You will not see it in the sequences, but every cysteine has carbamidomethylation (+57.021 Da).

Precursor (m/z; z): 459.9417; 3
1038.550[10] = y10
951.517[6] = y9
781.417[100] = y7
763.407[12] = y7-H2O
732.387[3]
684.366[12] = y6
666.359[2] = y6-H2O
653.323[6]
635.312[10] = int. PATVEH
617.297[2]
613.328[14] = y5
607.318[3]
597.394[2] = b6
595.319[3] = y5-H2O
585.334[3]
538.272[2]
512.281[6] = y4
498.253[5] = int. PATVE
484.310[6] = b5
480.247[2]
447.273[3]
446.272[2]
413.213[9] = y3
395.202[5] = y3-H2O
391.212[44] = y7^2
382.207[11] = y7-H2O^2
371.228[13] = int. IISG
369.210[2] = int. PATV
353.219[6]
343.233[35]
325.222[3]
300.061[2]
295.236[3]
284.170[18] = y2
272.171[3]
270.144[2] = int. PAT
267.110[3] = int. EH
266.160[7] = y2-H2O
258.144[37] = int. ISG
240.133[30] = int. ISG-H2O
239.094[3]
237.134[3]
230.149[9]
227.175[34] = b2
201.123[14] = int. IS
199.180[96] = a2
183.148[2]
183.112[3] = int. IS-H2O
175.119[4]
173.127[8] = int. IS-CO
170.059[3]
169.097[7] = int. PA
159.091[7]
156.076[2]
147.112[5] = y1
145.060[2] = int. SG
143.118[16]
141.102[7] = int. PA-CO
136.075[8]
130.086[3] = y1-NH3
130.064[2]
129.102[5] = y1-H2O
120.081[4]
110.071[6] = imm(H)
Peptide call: LIISGIPATVEHK (99%)
Modifications: none
Monoisotopic mass: 1376.8028 Da
Share of listed intensity explained: 80%
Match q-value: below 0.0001
Neutral mass: 1376.803 Da

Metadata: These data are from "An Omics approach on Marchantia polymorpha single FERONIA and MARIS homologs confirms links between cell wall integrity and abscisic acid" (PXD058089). Biological source: Marchantia polymorpha. Recorded for this sample: run type: fraction series; material: thallus with rhizoids; pooled conditions: Tak-1, Tak-2, Mpfer-1, Mpmri-1; extract: strong cation exchange fractionation; fraction: SCX fraction 8. Digestion of the proteins employed trypsin. MS2 spectra: HCD, acquired on Q Exactive Plus.